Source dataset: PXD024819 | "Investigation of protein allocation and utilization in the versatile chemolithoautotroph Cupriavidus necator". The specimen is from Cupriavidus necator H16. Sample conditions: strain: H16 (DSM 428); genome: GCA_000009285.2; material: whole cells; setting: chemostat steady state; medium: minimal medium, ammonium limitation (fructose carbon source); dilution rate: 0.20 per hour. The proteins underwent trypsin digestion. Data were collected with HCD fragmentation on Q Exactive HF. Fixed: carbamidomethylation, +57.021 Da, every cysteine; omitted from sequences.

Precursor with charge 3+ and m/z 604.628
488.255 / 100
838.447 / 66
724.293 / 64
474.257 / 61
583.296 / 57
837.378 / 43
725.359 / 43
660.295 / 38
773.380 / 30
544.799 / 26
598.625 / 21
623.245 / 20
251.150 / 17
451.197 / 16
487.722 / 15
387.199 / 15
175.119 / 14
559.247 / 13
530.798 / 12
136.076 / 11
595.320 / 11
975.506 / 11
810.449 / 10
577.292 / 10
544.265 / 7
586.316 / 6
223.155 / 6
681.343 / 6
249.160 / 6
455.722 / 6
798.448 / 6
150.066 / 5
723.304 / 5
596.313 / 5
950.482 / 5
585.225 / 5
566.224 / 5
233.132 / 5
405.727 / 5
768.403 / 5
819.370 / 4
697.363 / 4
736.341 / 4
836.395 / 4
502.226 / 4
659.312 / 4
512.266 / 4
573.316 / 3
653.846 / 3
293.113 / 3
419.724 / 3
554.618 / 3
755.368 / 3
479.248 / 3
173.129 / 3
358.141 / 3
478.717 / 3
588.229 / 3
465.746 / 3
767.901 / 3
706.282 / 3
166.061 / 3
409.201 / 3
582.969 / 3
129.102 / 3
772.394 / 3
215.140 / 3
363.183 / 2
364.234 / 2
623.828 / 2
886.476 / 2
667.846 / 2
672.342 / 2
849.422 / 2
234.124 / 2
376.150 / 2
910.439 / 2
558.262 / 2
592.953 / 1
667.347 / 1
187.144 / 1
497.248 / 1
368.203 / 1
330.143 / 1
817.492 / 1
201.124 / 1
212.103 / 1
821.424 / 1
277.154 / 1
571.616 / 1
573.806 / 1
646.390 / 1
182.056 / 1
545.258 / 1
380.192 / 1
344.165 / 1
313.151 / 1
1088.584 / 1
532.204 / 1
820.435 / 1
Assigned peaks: 175.119 y1 +R, 451.197 y3 +M(+15.99)E, 566.224 y4 +N(+0.98), 623.245 y5 +G, 724.293 y6 +T, 837.378 y7 +L, 487.722 y8(2+) +H, 544.265 y9(2+) +L, 212.103 b3 +GPG, 368.203 b4 +R, 497.248 b5 +E, 596.313 b6 +V, 725.359 b7 +E, 363.183 b7(2+), 838.447 b8 +L, 419.724 b8(2+), 975.506 b9 +H, 488.255 b9(2+), 1088.584 b10 +L, 544.799 b10(2+), 595.320 b11(2+) +T, 623.828 b12(2+) +G, 681.343 b13(2+) +N(+0.98), 387.199 y3-CH4SO, 502.226 y4-CH4SO, 559.247 y5-CH4SO, 660.295 y6-CH4SO, 706.282 y6-H2O, 773.380 y7-CH4SO, 910.439 y8-CH4SO, 455.722 y8-CH4SO(2+), 478.717 y8-H2O(2+), 512.266 y9-CH4SO(2+), 820.435 b8-H2O, 479.248 b9-H2O(2+), 586.316 b11-H2O(2+), 672.342 b13-H2O(2+), 697.363 a7, 810.449 a8, 583.296 prec-CH4SO(3+), 598.625 prec-H2O(3+), 187.144 int. LT-CO, 215.140 int. LT, 223.155 int. LH-CO, 251.150 int. LH, 364.234 int. LHL, 380.192 int. ELH
Match: GPGREVELHLTGN(+0.98)M(+15.99)ER
Estimated confidence: 0.99
Runners-up: -
Modifications: deamidation on N13 and oxidation on M14
Formula: C74H122N24O27S
Backbone bonds with an ion: 12 of 15
Precursor neutral mass: 1810.862 Da
Stretches of unproven order: G1-G3, M14-E15